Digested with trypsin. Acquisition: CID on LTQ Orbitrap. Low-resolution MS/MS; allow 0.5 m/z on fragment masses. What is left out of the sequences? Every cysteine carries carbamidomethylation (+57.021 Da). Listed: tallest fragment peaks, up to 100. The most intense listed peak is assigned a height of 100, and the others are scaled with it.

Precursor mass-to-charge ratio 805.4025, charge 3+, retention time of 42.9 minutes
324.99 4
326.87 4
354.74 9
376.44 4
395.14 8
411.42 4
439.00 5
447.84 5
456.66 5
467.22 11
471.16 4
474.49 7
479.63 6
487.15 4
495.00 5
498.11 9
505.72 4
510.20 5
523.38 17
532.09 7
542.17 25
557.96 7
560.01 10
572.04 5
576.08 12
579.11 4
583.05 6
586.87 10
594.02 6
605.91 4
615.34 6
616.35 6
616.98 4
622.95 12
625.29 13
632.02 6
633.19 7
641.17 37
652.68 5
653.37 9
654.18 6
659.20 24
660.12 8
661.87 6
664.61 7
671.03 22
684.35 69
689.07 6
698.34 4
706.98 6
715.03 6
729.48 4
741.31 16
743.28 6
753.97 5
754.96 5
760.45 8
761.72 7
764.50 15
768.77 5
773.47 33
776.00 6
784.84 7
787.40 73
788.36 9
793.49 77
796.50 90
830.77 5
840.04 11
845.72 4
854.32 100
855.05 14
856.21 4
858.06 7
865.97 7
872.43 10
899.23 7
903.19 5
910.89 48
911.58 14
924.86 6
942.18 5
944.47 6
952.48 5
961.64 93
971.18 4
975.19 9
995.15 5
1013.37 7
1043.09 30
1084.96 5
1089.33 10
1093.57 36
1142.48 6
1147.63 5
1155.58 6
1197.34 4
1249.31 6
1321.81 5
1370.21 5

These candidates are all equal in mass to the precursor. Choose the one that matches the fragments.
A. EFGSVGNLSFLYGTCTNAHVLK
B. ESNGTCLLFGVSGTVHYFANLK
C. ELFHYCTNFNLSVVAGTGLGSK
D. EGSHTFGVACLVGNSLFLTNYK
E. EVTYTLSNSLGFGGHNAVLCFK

EVTYTLSNSLGFGGHNAVLCFK (E).

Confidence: 99%
Peak assignments:
- y16++, 854.32
- y18++, 961.64
- y17++, 910.89
- y20++, 1093.57
- b15-H2O++, 773.47
- y19++, 1043.09
- y9++, 523.38
- y11++, 625.29
- y14++, 753.97